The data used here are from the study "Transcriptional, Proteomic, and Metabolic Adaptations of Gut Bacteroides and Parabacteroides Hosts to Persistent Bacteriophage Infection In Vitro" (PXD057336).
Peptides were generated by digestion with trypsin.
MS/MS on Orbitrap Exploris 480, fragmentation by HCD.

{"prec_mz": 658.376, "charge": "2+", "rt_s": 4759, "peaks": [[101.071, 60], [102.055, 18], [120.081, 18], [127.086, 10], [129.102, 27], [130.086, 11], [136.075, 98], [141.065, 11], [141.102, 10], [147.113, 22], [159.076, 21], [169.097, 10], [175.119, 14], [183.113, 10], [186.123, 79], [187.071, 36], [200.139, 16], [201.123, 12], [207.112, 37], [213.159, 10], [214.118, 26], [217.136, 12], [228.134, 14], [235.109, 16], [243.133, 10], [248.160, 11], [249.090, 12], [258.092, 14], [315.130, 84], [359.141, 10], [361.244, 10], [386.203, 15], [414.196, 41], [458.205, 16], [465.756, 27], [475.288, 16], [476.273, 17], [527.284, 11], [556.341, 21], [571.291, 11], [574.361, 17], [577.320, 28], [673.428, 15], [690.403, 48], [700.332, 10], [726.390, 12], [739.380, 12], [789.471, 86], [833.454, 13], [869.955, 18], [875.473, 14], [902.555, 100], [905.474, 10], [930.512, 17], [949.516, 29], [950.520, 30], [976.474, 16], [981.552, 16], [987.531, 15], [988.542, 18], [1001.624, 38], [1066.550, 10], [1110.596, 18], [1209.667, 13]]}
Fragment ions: imm Q at 101.07 | imm E at 102.06 | y1-H2O at 129.10 | y1-NH3 at 130.09 | y1 at 147.11 | a2 at 159.08 | b2 at 187.07 | y2 at 248.16 | b3 at 315.13 | y3 at 361.24 | a4 at 386.20 | b4 at 414.20 | y4 at 476.27 | b5 at 527.28 | y10-H2O 2+ at 556.34 | y5 at 577.32 | y6 at 690.40 | y7 at 789.47 | y8 at 902.56 | y9 at 1001.62
Possible identities:
- GEQVIVLTDLTK [99%]
PTMs: none; Molecular formula: C58H102N14O20; Monoisotopic mass: 1314.7395 Da; Explained intensity: 46%; Backbone bonds with an ion: 10 of 11; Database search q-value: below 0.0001; Neutral mass: 1314.737 Da
Probable co-eluting peptide: NVPC[Carbamidomethyl]TVIEAGPC[Carbamidomethyl]VVTQVK [z=3] - b2 at 214.12 | y4 at 475.29 | y6 at 673.43 | y7 at 833.45 | y8 at 930.51 | y9 at 987.53